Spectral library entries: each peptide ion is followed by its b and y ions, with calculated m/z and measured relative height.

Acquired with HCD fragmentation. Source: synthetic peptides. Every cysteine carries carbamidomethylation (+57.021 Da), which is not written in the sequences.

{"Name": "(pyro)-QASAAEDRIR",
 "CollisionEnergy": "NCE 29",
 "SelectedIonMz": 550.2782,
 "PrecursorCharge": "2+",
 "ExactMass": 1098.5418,
 "ions": [[175.119, 1000, "y1"], [341.146, 840, "b4"], [444.304, 600, "y3"], [412.183, 580, "b5"], [925.437, 480, "b9"], [812.353, 360, "b8"], [270.108, 340, "b3"], [288.203, 240, "y2"], [559.331, 240, "y4"], [380.209, 180, "y6^2"], [459.244, 180, "y8^2"], [415.728, 120, "y7^2"], [656.252, 100, "b7"]]}

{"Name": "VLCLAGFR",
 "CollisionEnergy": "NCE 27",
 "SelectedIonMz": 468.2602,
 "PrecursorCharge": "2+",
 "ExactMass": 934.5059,
 "ions": [[723.361, 1000, "y6"], [563.330, 350, "y5"], [450.246, 320, "y4"], [213.160, 230, "b2"], [362.184, 170, "y6^2"], [373.190, 130, "b3"], [379.209, 130, "y3"], [836.445, 110, "y7"], [418.726, 80, "y7^2"], [175.119, 20, "y1"], [322.187, 10, "y2"]]}

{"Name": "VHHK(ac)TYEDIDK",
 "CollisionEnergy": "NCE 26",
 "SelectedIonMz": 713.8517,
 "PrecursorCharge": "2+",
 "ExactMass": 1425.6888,
 "ions": [[595.788, 1000, "y9^2"], [1190.569, 850, "y9"], [237.135, 650, "b2"], [664.318, 570, "y10^2"], [1053.510, 340, "y8"], [374.194, 230, "b3"], [262.140, 220, "y2"], [883.404, 210, "y7"], [375.224, 150, "y3"], [1052.480, 150, "b8"], [640.799, 140, "b10^2"], [147.113, 130, "y1"], [1280.591, 130, "b10"], [1165.564, 120, "b9"], [544.299, 100, "b4"], [526.743, 50, "b8^2"], [782.357, 50, "y6"], [490.251, 40, "y4"], [937.453, 40, "b7"], [619.293, 30, "y5"]]}

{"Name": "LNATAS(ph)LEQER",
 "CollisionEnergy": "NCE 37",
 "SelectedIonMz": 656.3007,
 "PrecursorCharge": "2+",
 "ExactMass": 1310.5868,
 "ions": [[228.134, 1000, "b2"], [175.119, 640, "y1"], [561.263, 480, "y4"], [432.220, 370, "y3"], [299.171, 320, "b3"], [674.347, 290, "y5"], [304.162, 210, "y2"]]}

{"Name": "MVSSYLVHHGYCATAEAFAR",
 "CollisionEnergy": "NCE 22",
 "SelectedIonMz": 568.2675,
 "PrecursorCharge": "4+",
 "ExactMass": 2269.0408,
 "ions": [[568.275, 1000, "y15^3"], [464.262, 270, "y4"], [593.304, 260, "y5"], [680.651, 250, "y18^3"], [753.337, 250, "b13^2"], [664.341, 220, "y6"], [393.224, 190, "y3"], [795.368, 160, "y14^2"], [839.379, 160, "b15^2"], [803.861, 150, "b14^2"], [903.901, 140, "b16^2"], [530.581, 130, "y14^3"], [231.116, 120, "b2"], [536.243, 80, "b14^3"], [681.328, 80, "b6"], [246.156, 70, "y2"], [713.674, 70, "y19^3"], [717.818, 70, "b12^2"], [478.881, 60, "b12^3"], [765.389, 60, "y7"], [332.674, 50, "y6^2"], [602.936, 40, "b16^3"], [939.419, 30, "b17^2"], [175.119, 20, "y1"], [232.634, 20, "y4^2"], [297.156, 20, "y5^2"], [383.198, 20, "y7^2"], [502.560, 20, "b13^3"], [836.426, 20, "y8"]]}

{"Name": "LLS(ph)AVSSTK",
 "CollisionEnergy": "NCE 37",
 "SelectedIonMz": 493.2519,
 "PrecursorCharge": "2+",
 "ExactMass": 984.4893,
 "ions": [[422.225, 1000, "y4"], [335.193, 400, "y3"], [521.293, 360, "y5"], [592.330, 330, "y6"], [248.160, 320, "y2"], [147.113, 280, "y1"], [227.175, 240, "b2"], [759.328, 200, "y7"], [394.174, 50, "b3"], [261.150, 10, "y5^2"], [436.710, 10, "y8^2"]]}

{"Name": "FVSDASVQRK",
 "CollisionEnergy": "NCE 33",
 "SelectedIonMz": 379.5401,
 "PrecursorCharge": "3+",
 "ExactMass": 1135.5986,
 "ions": [[617.373, 1000, "y5"], [688.410, 760, "y6"], [431.272, 630, "y3"], [344.709, 610, "y6^2"], [530.341, 560, "y4"], [445.738, 520, "y8^2"], [309.190, 310, "y5^2"], [803.437, 280, "y7"], [402.222, 220, "y7^2"], [890.469, 220, "y8"], [303.214, 150, "y2"], [247.144, 130, "b2"], [265.674, 100, "y4^2"], [495.272, 80, "y9^2"], [147.113, 70, "y1"]]}

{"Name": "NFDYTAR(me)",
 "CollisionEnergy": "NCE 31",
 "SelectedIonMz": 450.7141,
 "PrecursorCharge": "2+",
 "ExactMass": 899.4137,
 "ions": [[639.310, 1000, "y5"], [524.283, 710, "y4"], [361.219, 340, "y3"], [189.135, 190, "y1"], [260.172, 140, "y2"], [262.119, 120, "b2"], [786.378, 90, "y6"], [377.146, 50, "b3"], [262.645, 10, "y4^2"]]}

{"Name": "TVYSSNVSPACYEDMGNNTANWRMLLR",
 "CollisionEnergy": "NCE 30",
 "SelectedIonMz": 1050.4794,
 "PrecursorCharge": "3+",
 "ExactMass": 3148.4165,
 "ions": [[1200.038, 1000, "y20^2"], [1156.522, 727, "y19^2"], [788.895, 416, "y13^2"], [201.123, 364, "b2"], [1249.572, 195, "y21^2"], [1393.626, 182, "y24^2"], [1306.594, 156, "y22^2"], [1350.110, 156, "y23^2"], [1475.157, 156, "y25^2"], [175.119, 104, "y1"], [364.187, 91, "b3"], [751.362, 78, "b7"], [846.409, 78, "y14^2"], [1072.477, 78, "y17^2"], [723.375, 52, "y12^2"], [992.462, 52, "y16^2"], [1107.996, 39, "y18^2"], [1576.784, 39, "y13"], [451.219, 26, "b4"], [652.294, 26, "b6"], [910.930, 26, "y15^2"], [1006.484, 26, "b10"]]}

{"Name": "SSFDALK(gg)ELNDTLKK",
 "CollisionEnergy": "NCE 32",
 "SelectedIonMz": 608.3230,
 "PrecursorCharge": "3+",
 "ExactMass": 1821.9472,
 "ions": [[751.415, 1000, "y12^2"], [824.949, 820, "y13^2"], [960.536, 760, "y8"], [693.901, 670, "y11^2"], [175.071, 640, "b2"], [601.841, 620, "y9^2"], [718.409, 580, "y6"], [658.383, 570, "y10^2"], [831.493, 500, "y7"], [1202.674, 330, "y9"], [275.208, 310, "y2"], [489.340, 290, "y4"], [147.113, 240, "y1"], [604.366, 220, "y5"], [868.465, 200, "y14^2"], [388.292, 120, "y3"], [437.167, 100, "b4"], [416.250, 70, "y7^2"], [508.204, 70, "b5"], [1315.758, 60, "y10"], [621.288, 50, "b6"], [359.708, 40, "y6^2"], [992.468, 30, "b8"], [322.140, 20, "b3"], [480.772, 20, "y8^2"], [863.426, 20, "b7"], [1386.795, 20, "y11"]]}

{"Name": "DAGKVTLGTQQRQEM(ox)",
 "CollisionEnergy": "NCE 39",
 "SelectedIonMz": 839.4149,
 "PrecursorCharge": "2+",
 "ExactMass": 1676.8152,
 "ions": [[471.256, 1000, "b5"], [993.442, 591, "y8"], [1207.574, 485, "y10"], [372.188, 455, "b4"], [187.071, 379, "b2"], [1106.526, 273, "y9"], [572.304, 242, "b6"], [1099.574, 182, "b11"], [244.093, 151, "b3"], [166.053, 136, "y1"], [936.420, 136, "y7"], [1306.642, 121, "y11"], [579.255, 91, "y4"], [707.314, 91, "y5"], [835.373, 91, "y6"], [685.388, 76, "b7"], [742.409, 45, "b8"]]}

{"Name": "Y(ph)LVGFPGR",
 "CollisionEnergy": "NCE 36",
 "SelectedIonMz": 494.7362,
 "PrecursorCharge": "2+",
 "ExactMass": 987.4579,
 "ions": [[533.283, 1000, "y5"], [632.352, 660, "y6"], [329.193, 470, "y3"], [357.121, 190, "b2"], [175.119, 150, "y1"], [476.262, 110, "y4"], [745.436, 40, "y7"], [456.189, 30, "b3"], [232.140, 20, "y2"], [513.211, 10, "b4"]]}